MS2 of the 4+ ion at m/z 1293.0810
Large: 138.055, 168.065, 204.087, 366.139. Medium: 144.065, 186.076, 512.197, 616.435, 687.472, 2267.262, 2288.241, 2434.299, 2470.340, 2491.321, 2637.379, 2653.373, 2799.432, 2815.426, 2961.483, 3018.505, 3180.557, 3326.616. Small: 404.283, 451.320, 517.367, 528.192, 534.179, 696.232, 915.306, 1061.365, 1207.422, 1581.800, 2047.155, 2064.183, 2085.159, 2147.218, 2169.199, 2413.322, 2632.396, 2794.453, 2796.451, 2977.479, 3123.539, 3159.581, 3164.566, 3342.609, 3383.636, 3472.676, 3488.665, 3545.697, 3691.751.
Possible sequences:
1) [TMTpro]-VLVAPPSEEANTTK[TMTpro] carrying about 3105 Da of N-glycan of unsettled composition	probable
Neutral mass: 5168.295 Da
Explained peaks:
451.32,y1
404.28,b1
517.37,b2
616.44,b3
687.47,b4
138.06,HexNAc fragment oxonium
144.07,HexNAc fragment oxonium
168.07,HexNAc-2H2O oxonium
186.08,HexNAc-H2O oxonium
204.09,HexNAc oxonium
366.14,HexHexNAc oxonium
528.19,Hex2HexNAc oxonium
2064.18,Y0
2267.26,Y1
2470.34,Y2
2632.40,Y3
2794.45,Y4

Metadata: organism=Rattus norvegicus. Recorded for this sample: material: hippocampus; time: aged (70 weeks old at start); tmt mix: ethanol gavage and water gavage rats; fraction: 2. Proteins were digested with trypsin. Run on Q Exactive HF.